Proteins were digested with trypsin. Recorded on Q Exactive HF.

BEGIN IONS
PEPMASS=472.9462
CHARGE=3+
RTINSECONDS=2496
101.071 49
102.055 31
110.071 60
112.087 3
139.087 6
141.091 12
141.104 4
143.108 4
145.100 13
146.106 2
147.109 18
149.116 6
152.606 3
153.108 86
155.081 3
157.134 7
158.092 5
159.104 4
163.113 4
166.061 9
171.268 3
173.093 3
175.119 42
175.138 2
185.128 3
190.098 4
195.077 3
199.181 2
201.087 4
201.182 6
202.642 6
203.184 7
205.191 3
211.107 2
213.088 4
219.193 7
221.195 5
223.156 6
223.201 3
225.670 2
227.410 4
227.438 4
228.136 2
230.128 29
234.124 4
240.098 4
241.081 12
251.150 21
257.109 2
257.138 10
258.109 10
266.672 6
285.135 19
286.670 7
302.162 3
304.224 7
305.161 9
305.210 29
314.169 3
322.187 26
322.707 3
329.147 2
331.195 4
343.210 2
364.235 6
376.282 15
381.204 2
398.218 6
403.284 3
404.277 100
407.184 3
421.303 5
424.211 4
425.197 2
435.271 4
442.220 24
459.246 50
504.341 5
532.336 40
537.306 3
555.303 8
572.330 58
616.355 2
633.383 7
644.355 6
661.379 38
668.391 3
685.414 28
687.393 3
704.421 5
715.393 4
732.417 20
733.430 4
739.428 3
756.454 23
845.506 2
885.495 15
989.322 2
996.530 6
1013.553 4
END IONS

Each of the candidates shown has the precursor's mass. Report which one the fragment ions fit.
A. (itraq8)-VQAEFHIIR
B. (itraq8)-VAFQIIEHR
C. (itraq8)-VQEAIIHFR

Option C. The number of matched b and y ions is 8 for A, 3 for B and 16 for C.

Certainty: 0.99
Fragment assignments:
175.12,y1
322.19,y2
459.25,y3
230.13,y3++
572.33,y4
286.67,y4++
685.41,y5
343.21,y5++
756.45,y6
885.50,y7
1013.55,y8
404.28,b1
532.34,b2
661.38,b3
732.42,b4
845.51,b5
158.09,y1-NH3
305.16,y2-NH3
442.22,y3-NH3
555.30,y4-NH3
668.39,y5-NH3
739.43,y6-NH3
996.53,y8-NH3
644.36,b3-NH3
715.39,b4-NH3
376.28,a1
504.34,a2
633.38,a3
704.42,a4
157.13,int AI-CO
173.09,int EA-CO
185.13,int AI
201.09,int EA
223.16,int IH-CO
240.10,int QE-H2O
251.15,int IH
257.14,int HF-CO
258.11,int QE
285.14,int HF
314.17,int EAI
329.15,int QEA
364.24,int IIH
398.22,int IHF
435.27,int AIIH
101.07,imm. Q
102.06,imm. E
110.07,imm. H
112.09,imm. R-NH3